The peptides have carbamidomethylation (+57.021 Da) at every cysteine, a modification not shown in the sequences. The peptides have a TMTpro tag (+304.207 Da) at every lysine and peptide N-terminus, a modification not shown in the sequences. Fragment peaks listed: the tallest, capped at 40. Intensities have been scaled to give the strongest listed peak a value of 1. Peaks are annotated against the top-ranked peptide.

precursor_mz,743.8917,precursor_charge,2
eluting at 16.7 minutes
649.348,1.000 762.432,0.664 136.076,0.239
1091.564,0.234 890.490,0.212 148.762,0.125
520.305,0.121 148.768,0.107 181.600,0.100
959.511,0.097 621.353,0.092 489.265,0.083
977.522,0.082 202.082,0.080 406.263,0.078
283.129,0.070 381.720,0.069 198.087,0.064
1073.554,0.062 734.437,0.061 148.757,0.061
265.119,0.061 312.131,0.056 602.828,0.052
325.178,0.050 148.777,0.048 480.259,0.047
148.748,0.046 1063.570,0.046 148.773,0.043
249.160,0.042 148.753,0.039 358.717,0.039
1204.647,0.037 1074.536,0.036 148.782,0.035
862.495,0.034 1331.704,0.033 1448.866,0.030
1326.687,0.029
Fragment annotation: {"imm Y": 136.076, "internal SN": 202.082, "y2-H2O": 265.119, "y2": 283.129, "b1": 406.263, "b2": 520.305, "a3": 621.353, "b3": 649.348, "a4": 734.437, "b4": 762.432, "a5": 862.495, "b5": 890.490, "b6-H2O": 959.511, "b6": 977.522, "a7": 1063.570, "b7-H2O": 1073.554, "b7-NH3": 1074.536, "b7": 1091.564, "b8": 1204.647}
Candidate peptides:
1. TNEIQSNIYT 0.99
Modified residues: only the fixed ones
Formula: C58[13C]7H104N14[15N]2O23
Theoretical neutral mass: 1485.7636 Da
Bonds covered: 8 of 9
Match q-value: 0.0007
Protein match: Proteasome assembly chaperone 1 (Psmg1, Q9JK23)
Organism: Mus musculus
Observed mass: 1485.769 Da
Order not fixed by the main ion series: Y9-T10

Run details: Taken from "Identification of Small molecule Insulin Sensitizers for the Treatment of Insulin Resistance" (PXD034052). organism=Mus musculus. Sample conditions: multiplex: pooled TMTpro-16plex channels of mixed experimental conditions. Digestion was done with trypsin. The mass spectrometer used was Orbitrap Eclipse, with HCD as the fragmentation method.